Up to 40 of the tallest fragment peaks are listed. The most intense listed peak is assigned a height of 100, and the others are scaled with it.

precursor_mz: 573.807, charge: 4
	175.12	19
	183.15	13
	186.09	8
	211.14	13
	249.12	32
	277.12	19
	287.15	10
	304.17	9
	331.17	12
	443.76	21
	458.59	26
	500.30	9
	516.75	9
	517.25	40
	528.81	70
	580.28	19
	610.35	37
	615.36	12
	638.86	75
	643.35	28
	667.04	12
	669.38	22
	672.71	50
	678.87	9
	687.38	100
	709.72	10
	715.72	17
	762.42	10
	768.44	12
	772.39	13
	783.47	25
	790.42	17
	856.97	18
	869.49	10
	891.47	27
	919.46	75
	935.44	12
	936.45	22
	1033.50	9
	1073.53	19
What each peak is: 175.12 y1, 183.15 PL-CO internal, 211.14 PL internal, 249.12 a2, 277.12 b2, 304.17 FR internal, 443.76 y8^2, 458.59 y13^3, 500.30 y9^2, 528.81 y10^2, 580.28 b4, 610.35 y11^2, 638.86 y12^2, 669.38 y6-NH3, 672.71 y18^3, 678.87 y13-NH3^2, 687.38 y13^2, 715.72 y19^3, 762.42 a6, 768.44 y7-NH3, 790.42 b6, 856.97 y16^2, 869.49 y8-NH3, 891.47 a7, 919.46 b7, 1073.53 b9
Rank 1: FEFRPLEPGYGLTVGNALRR, 0.99
Modified residues: none
Monoisotopic mass: 2291.2175 Da
Matched intensity: 77%
Bond coverage: 11 of 19
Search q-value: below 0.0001
Protein's organism: Flavobacterium johnsoniae
Measured neutral mass: 2291.199 Da

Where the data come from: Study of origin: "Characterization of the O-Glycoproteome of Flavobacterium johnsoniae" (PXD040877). This one is from Flavobacterium johnsoniae UW101. The protease used was trypsin. Data were collected on Orbitrap Fusion Lumos.